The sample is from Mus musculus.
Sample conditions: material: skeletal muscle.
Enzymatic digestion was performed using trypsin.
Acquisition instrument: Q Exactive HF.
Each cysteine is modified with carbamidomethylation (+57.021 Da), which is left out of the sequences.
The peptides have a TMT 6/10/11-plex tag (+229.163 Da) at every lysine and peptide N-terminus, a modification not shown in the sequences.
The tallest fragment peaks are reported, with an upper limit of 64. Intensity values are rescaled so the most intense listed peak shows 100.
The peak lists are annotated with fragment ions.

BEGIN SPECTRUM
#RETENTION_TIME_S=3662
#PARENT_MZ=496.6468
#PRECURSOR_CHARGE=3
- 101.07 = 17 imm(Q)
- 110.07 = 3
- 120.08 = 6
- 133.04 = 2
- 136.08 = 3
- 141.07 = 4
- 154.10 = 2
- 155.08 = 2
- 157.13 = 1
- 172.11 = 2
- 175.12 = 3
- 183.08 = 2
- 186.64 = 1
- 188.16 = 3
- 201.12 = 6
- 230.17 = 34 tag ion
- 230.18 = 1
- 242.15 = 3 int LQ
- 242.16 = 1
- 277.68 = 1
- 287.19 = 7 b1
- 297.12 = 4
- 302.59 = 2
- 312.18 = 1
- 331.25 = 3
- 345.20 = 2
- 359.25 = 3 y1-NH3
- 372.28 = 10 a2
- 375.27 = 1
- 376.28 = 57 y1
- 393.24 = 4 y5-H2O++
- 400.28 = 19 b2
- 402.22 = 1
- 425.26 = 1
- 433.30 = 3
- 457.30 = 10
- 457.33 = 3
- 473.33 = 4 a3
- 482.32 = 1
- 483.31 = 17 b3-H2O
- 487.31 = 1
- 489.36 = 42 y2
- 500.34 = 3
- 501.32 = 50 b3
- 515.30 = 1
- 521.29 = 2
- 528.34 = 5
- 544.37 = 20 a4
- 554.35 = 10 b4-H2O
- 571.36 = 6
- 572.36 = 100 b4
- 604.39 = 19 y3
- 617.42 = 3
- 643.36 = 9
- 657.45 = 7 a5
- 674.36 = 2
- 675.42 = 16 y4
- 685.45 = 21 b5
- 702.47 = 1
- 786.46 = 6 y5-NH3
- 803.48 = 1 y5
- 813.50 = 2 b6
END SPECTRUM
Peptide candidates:
- GITALQADIK (99%)
Formula: C61[13C]8H120N14[15N]2O19; Calculated mass: 1486.9125 Da; Precursor error: +4.1 ppm; Intensity explained: 81%; Bond coverage: 9 of 9; Protein's organism: Mus musculus; Measured neutral mass: 1486.919 Da